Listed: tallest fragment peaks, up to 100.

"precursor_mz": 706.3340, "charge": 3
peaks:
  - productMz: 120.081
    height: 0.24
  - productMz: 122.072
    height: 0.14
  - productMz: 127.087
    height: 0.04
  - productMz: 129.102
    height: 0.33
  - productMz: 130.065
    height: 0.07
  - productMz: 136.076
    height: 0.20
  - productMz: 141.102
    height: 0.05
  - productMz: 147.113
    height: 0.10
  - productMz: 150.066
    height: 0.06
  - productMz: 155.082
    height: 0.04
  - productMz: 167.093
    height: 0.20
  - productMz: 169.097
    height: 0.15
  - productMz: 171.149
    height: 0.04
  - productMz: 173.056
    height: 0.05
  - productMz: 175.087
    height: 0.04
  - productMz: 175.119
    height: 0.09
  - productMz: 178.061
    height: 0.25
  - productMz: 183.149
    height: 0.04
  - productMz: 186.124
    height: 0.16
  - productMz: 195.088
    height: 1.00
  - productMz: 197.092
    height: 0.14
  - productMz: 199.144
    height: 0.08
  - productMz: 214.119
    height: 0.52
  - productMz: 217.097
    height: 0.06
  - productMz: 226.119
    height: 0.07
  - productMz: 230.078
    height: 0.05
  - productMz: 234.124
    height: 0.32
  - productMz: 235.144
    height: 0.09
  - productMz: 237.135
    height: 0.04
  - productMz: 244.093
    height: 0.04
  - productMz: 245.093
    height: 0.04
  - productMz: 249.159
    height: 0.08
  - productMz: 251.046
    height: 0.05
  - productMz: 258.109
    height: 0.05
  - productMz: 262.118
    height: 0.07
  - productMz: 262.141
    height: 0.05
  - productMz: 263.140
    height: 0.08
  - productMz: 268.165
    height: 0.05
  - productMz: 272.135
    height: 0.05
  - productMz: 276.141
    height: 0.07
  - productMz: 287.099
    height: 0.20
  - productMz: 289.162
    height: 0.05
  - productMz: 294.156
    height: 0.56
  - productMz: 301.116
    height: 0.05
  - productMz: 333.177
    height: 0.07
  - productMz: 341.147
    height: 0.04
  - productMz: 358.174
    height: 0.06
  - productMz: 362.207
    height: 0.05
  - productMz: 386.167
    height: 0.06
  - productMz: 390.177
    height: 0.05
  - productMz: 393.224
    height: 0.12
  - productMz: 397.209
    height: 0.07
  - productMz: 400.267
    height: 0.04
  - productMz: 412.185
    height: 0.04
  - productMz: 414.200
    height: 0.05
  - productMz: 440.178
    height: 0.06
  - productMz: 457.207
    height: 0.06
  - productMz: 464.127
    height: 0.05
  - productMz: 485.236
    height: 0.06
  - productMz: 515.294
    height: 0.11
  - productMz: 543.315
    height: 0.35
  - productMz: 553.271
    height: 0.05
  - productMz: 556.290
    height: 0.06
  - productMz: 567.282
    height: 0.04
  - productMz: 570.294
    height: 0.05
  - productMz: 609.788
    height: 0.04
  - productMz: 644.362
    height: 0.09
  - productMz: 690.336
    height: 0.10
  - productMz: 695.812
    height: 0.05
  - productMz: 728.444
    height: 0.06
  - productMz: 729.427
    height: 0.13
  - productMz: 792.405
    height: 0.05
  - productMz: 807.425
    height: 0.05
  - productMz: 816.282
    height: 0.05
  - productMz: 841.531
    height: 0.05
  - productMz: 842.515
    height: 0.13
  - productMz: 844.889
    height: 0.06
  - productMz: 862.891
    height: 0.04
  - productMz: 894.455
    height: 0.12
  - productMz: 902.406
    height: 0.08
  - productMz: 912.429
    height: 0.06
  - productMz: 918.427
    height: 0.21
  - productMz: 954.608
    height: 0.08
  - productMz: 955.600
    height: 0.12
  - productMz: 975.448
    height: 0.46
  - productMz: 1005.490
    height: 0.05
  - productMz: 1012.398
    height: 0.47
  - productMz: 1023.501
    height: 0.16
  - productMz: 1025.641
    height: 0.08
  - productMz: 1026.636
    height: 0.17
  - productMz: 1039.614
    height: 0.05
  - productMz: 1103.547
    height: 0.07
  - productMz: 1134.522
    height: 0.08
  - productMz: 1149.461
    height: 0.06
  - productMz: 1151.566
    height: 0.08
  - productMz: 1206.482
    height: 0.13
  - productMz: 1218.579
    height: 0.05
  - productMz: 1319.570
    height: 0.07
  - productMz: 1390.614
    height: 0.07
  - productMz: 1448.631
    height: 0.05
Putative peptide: GHVVYIDDDKGPMC[Carbamidomethyl]QLNR - very strong
Precursor error: -1.3 ppm; Intensity explained: 31%; Cleavages seen: 12 of 17; Neutral mass: 2115.980 Da; Order not shown by the fragments: G1-H2, P12-M13, C14-L16
Peak annotations:
195.088  b2
294.156  b3
975.448  y8
918.427  y7
136.076  immonium Y
167.093  a2
393.224  b4
690.336  y5
175.119  y1
276.141  b3-H2O
1103.547  y9
556.290  b5
912.429  y15^2
289.162  y2
1218.579  y10
1448.631  y12
362.207  int. VVY
272.135  y2-NH3
862.891  y14^2
609.788  y10^2

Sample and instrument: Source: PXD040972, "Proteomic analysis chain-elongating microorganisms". Experimental condition: organism: Clostridium kluyveri-dominated enrichment culture; material: cell pellet; medium: mineral medium. Proteins were subjected to digestion with trypsin. The fragmentation method was HCD, and the measurements were made on Q Exactive.